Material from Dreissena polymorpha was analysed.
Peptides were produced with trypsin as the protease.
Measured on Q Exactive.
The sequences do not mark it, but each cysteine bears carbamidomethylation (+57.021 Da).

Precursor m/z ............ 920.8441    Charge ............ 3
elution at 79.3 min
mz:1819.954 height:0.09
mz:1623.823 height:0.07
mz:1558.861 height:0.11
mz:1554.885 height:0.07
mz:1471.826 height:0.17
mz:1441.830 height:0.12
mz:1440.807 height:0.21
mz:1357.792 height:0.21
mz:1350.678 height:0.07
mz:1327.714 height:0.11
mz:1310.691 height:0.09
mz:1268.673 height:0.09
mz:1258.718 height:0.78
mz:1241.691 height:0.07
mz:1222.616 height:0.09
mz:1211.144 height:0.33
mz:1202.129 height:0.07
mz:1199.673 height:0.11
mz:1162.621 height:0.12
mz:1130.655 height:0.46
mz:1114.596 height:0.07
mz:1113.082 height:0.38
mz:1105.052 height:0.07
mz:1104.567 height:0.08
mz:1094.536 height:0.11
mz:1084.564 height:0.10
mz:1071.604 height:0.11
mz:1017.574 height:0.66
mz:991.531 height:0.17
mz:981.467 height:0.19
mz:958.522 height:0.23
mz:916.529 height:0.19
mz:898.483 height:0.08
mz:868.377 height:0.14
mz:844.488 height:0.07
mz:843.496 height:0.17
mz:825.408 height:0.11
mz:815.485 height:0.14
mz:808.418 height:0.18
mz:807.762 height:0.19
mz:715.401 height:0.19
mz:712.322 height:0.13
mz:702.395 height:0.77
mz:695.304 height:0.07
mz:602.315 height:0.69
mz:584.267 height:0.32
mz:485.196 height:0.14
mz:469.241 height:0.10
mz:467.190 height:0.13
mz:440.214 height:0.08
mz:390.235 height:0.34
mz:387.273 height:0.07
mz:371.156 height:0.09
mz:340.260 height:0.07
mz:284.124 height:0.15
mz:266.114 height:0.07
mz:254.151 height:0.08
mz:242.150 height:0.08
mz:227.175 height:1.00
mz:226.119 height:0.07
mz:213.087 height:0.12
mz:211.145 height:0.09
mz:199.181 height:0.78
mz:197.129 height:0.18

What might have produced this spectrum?
1) LIIPVGGEGENQILQQIDKLPDGSVK, 0.99

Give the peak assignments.
197.129 internal PV, 199.181 a2, 211.145 internal IP, 213.087 internal PD, 227.175 b2, 242.150 internal QI, 254.151 internal PVG, 340.260 b3, 390.235 y4, 440.214 internal PVGGE, 602.315 y6, 715.401 y7, 807.762 y23+++, 843.496 y8, 958.522 y9, 991.531 y18++, 1071.604 y10, 1084.564 y20++, 1104.567 y21-NH3++, 1113.082 y21++, 1162.621 y22++, 1199.673 y11, 1202.129 y23-H2O++, 1211.144 y23++, 1310.691 y12-NH3, 1327.714 y12, 1440.807 y13